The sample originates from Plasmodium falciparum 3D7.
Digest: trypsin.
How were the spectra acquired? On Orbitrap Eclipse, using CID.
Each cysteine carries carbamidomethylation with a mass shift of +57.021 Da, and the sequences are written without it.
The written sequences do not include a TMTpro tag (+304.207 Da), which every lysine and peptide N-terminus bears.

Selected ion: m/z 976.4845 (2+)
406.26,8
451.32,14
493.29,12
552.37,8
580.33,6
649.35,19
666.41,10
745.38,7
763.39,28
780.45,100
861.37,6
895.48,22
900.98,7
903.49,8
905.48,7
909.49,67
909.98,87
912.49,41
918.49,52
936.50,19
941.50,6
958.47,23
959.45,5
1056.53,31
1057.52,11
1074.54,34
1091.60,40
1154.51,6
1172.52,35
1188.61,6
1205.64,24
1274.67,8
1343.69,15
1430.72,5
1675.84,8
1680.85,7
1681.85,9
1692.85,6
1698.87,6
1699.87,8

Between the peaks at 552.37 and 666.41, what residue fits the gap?
The spacing of 114.04 matches asparagine (N), whose residue mass is 114.04.

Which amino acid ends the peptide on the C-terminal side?
Lysine, K.

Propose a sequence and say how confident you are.
TSSS[Phospho]NPVDNNTK, probability 0.98

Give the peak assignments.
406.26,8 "b(1)"
451.32,14 "y(1)"
493.29,12 "b(2)"
552.37,8 "y(2)"
580.33,6 "b(3)"
649.35,19 "b(4)-H3PO4"
666.41,10 "y(3)"
745.38,7 "n/a"
763.39,28 "b(5)-H3PO4"
780.45,100 "y(4)"
861.37,6 "b(5)"
895.48,22 "y(5)"
900.98,7 "n/a"
903.49,8 "n/a"
905.48,7 "n/a"
909.49,67 "n/a"
909.98,87 "n/a"
912.49,41 "n/a"
918.49,52 "n/a"
936.50,19 "n/a"
941.50,6 "n/a"
958.47,23 "n/a"
959.45,5 "n/a"
1056.53,31 "n/a"
1057.52,11 "n/a"
1074.54,34 "b(8)-H3PO4"
1091.60,40 "y(7)"
1154.51,6 "b(8)-H2O"
1172.52,35 "b(8)"
1188.61,6 "n/a"
1205.64,24 "y(8)"
1274.67,8 "y(9)-H3PO4"
1343.69,15 "n/a"
1430.72,5 "n/a"
1675.84,8 "n/a"
1680.85,7 "n/a"
1681.85,9 "n/a"
1692.85,6 "n/a"
1698.87,6 "n/a"
1699.87,8 "n/a"

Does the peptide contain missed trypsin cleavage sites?
No.

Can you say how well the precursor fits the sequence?
The m/z should be 976.4845 in theory, so the error is 0.0 ppm.

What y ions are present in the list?
y1, y2, y3, y4, y5, y7 and y8.